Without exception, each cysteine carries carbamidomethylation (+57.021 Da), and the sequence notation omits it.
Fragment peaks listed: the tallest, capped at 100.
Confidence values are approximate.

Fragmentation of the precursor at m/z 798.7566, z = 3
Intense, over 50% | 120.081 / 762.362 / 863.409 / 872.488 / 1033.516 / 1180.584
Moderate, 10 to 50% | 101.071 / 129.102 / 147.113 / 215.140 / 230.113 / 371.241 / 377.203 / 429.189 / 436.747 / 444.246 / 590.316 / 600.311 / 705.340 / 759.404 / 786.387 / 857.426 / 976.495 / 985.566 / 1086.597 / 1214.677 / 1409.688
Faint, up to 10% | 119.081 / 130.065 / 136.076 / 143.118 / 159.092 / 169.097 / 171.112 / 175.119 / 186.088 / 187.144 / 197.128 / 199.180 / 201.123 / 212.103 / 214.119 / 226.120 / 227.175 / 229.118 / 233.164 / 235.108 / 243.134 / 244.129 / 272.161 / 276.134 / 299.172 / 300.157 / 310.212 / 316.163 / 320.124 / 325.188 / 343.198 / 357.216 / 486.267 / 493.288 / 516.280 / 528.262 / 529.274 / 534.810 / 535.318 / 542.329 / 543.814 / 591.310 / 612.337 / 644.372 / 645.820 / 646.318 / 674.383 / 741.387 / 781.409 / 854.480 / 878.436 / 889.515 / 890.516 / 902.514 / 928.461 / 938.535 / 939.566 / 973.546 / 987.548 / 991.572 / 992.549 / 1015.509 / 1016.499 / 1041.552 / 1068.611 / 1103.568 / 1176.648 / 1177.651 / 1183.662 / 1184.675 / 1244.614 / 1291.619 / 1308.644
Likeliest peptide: LDKSPAFILTQFGLTGDNVTEK
Probability correct: 0.99
Elemental formula: C108H172N26O35 | Calculated mass: 2393.2478 Da | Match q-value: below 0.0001 | Neutral mass: 2393.248 Da
Labelled peaks: imm Q at 101.071; imm F at 120.081; y1-H2O at 129.102; GL-CO internal at 143.118; y1 at 147.113; PA internal at 169.097; GL internal at 171.112; LT-CO internal at 187.144; LT-H2O internal at 197.128; IL-CO internal at 199.180; a2 at 201.123; TQ-H2O internal at 212.103; NV internal at 214.119; LT internal at 215.140; IL internal at 227.175; b2 at 229.118; TQ internal at 230.113; DK internal at 244.129; GLT internal at 272.161; QF internal at 276.134; PAF internal at 316.163; LTQ-H2O internal at 325.188; LTQ internal at 343.198; b3 at 357.216; y3 at 377.203; b8++ at 436.747; b4 at 444.246; b9++ at 493.288; b10-H2O++ at 534.810; b10++ at 543.814; y5 at 590.316; b6 at 612.337; y12-H2O++ at 645.820; y12-NH3++ at 646.318; y6 at 705.340; b7-H2O at 741.387; b7 at 759.404; y7 at 762.362; b8-H2O at 854.480; y8 at 863.409; b8 at 872.488; y9 at 976.495; b9 at 985.566; y10-H2O at 1015.509; y10-NH3 at 1016.499; y10 at 1033.516; b10-H2O at 1068.611; y11 at 1180.584; b11 at 1214.677; y12-NH3 at 1291.619; y12 at 1308.644; y13 at 1409.688
Probable second peptide in the scan: ADIEVFQNMTGTTGAAWNDPVR [z=3] - y1 at 175.119; b3 at 300.157; y3 at 371.241; y4 at 486.267; b5 at 528.262; y5 at 600.311; y6 at 786.387; y7 at 857.426; y8 at 928.461

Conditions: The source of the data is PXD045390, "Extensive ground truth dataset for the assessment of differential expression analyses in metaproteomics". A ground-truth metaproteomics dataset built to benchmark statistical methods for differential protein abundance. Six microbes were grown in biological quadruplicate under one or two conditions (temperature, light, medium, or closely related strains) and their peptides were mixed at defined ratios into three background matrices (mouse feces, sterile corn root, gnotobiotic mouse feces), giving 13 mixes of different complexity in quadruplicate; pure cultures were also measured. Digest: trypsin. MS2 spectra: HCD, acquired on Orbitrap Exploris 480.